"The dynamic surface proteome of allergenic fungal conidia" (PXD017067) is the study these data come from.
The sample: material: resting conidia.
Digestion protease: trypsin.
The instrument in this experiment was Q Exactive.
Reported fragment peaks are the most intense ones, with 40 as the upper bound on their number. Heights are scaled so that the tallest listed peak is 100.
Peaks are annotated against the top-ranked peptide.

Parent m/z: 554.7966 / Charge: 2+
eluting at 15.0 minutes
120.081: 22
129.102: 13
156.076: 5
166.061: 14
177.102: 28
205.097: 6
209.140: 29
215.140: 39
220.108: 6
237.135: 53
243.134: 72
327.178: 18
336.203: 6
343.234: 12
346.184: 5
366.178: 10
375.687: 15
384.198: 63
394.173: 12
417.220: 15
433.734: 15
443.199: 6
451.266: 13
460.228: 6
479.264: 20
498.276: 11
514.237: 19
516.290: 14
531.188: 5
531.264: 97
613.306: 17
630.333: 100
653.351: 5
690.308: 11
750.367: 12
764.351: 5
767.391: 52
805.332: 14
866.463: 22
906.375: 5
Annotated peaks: 209.140 = int VH-CO | 215.140 = a2 | 237.135 = int VH | 243.134 = b2 | 336.203 = int VHV | 346.184 = y3 | 366.178 = int EVH | 375.687 = y7-NH3^2 | 384.198 = y7^2 | 433.734 = y8^2 | 443.199 = y4-NH3 | 451.266 = a4 | 460.228 = y4 | 479.264 = b4 | 514.237 = y5-NH3 | 531.264 = y5 | 613.306 = y6-NH3 | 630.333 = y6 | 750.367 = y7-NH3 | 767.391 = y7 | 866.463 = y8
Assignment: IEVHVANGRN
Confidence in the match: secure
Formula: C46H77N17O15 | Calculated mass: 1107.5785 Da | Mass error: +0.1 ppm | Intensity explained: 75% | Order not fixed by the main ion series: I1-E2, G8-N10